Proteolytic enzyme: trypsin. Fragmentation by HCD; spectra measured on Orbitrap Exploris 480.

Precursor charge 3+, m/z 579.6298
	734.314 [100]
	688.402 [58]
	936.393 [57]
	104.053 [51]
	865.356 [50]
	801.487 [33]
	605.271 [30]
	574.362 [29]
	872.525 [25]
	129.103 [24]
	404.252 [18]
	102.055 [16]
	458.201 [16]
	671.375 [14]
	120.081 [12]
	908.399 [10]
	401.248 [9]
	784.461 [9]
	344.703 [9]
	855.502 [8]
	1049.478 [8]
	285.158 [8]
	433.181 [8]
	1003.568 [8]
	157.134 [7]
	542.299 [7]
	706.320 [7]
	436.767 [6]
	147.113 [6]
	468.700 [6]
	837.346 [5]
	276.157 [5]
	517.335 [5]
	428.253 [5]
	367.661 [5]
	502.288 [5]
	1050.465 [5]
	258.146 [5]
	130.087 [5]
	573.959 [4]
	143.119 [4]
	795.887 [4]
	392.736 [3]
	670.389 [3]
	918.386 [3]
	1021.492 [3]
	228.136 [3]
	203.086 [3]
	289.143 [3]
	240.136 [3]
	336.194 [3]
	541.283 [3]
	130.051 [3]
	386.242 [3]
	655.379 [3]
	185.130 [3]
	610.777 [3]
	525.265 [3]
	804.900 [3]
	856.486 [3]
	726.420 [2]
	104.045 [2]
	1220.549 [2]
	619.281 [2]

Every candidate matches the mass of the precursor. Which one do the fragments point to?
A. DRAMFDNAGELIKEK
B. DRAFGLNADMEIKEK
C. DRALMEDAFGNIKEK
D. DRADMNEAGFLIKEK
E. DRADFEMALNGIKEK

E, which is DRADFEMALNGIKEK.

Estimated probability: 99%
Peak identities:
  147.11 y1
  276.16 y2
  404.25 y3
  517.34 y4
  574.36 y5
  688.40 y6
  344.70 y6(2+)
  801.49 y7
  401.25 y7(2+)
  872.53 y8
  436.77 y8(2+)
  1003.57 y9
  502.29 y9(2+)
  541.28 y14(3+)
  458.20 b4
  605.27 b5
  734.31 b6
  367.66 b6(2+)
  865.36 b7
  433.18 b7(2+)
  936.39 b8
  468.70 b8(2+)
  1049.48 b9
  1220.55 b11
  610.78 b11(2+)
  795.89 b14(2+)
  129.10 y1-18
  130.09 y1-17
  258.15 y2-18
  386.24 y3-18
  670.39 y6-18
  671.38 y6-17
  336.19 y6-17(2+)
  784.46 y7-17
  392.74 y7-17(2+)
  855.50 y8-17
  428.25 y8-17(2+)
  918.39 b8-18
  706.32 a6
  908.40 a8
  573.96 precursor-17(3+)
  157.13 AL-28 internal
  185.13 AL internal
  203.09 MA internal
  228.14 LN internal
  285.16 LNG internal
  102.06 imm(E)
  104.05 imm(M)
  120.08 imm(F)